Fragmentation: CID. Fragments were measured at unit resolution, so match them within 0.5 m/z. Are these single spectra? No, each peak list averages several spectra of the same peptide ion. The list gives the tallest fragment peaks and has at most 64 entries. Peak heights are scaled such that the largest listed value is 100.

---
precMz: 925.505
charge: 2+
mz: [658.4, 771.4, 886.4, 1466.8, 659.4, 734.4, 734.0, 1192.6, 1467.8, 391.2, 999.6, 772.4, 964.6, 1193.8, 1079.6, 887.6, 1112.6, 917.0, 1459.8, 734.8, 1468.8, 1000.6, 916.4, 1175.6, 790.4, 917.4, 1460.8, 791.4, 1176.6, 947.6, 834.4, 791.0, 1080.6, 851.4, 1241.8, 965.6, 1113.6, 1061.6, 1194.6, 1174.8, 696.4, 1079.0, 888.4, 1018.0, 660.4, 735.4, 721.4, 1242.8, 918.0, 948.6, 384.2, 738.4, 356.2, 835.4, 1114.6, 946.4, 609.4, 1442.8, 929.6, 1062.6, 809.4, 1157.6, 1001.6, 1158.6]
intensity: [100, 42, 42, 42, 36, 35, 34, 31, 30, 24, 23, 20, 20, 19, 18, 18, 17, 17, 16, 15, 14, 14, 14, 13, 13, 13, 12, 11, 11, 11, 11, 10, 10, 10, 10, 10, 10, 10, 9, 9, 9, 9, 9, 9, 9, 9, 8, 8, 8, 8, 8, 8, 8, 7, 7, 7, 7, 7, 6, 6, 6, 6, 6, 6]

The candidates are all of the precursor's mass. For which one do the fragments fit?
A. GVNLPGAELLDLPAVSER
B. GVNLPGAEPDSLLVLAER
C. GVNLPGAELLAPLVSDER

A. b and y ions with a match: 18 for A, 9 for B and 12 for C.

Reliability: 0.99
Peak annotations: 356.2 = a4, 384.2 = b4, 391.2 = y3, 609.4 = b7, 658.4 = y6, 659.4 = y6 13C, 721.4 = b8-NH3, 734.0 = y14²⁺, 738.4 = b8, 771.4 = y7, 772.4 = y7 13C, 790.4 = y15²⁺, 834.4 = b9-NH3, 835.4 = b9-NH3 13C, 851.4 = b9, 886.4 = y8, 887.6 = y8 13C, 916.4 = precursor-H2O²⁺, 946.4 = b10-H2O, 947.6 = b10-NH3, 948.6 = b10-NH3 13C, 964.6 = b10, 965.6 = b10 13C, 999.6 = y9, 1000.6 = y9 13C, 1061.6 = b11-H2O, 1079.6 = b11, 1080.6 = b11 13C, 1112.6 = y10, 1113.6 = y10 13C, 1175.6 = b12-NH3, 1176.6 = b12-NH3 13C, 1192.6 = b12, 1241.8 = y11, 1242.8 = y11 13C, 1442.8 = b15-NH3, 1459.8 = b15, 1460.8 = b15 13C, 1466.8 = y14, 1467.8 = y14 13C